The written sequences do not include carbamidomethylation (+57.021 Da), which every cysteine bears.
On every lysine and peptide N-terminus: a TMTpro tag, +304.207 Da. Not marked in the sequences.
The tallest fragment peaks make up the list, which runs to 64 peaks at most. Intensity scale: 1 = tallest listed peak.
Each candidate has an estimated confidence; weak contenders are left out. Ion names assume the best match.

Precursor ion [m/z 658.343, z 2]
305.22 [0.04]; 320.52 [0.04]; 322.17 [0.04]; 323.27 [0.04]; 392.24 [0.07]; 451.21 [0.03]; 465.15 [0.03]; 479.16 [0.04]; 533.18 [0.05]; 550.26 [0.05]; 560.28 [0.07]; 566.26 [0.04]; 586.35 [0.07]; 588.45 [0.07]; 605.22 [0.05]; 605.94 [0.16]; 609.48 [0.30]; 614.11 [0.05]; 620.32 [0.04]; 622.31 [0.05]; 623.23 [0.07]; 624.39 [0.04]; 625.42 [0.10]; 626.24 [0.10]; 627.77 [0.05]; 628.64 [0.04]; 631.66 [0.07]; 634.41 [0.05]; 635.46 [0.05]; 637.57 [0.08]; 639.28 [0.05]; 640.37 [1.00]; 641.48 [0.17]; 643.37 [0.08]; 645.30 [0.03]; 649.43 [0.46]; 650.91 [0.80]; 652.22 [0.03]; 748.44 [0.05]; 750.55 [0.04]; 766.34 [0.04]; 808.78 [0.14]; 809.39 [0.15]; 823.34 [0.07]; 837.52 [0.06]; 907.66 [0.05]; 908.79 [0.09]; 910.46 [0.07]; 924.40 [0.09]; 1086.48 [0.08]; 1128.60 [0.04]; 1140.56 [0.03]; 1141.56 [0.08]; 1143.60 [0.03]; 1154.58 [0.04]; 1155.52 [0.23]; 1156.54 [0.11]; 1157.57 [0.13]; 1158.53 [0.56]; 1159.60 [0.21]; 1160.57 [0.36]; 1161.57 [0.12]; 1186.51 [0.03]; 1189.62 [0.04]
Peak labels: y6 (550.26) | y9 +SSL (837.52) | y10 +S (924.40) | b1 +S (392.24) | b2 +S (479.16) | b3 +S (566.26) | b5 +SL (766.34) | b6 +G (823.34) | b7 +S (910.46) | b10 +GSS (1141.56) | y6-NH3 (533.18) | y7-H2O (645.30) | b5-H2O (748.44) | a2 (451.21) | a4 (625.42) | precursor-H2O++ (649.43)
Proposed sequence: SSSSLGSGSSR
ID confidence: 90%
Alternatives: none close
Modified residues: only the fixed ones; Molecular formula: C45[13C]7H91N15[15N]2O22; Calculated mass: 1314.6700 Da; From protein: Lysine-specific demethylase 4A (KDM4A, O75164); Residues: 508-518; Taxon: Homo sapiens

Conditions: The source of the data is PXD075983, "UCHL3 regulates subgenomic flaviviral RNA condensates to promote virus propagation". The sample material stems from Homo sapiens. Sample details: strain: HEK293; material: streptavidin pulldown of cell lysate; extract: biotinylated proteins (BASU proximity labelling, streptavidin enrichment); mixed conditions: ZIKV sfRNA-BoxB or control RNA motif, Zika virus or mock infection. The proteins were cleaved with trypsin. The fragmentation method was CID, and the measurements were made on Q Exactive HF. Expect fragment mass errors of up to 0.5 m/z.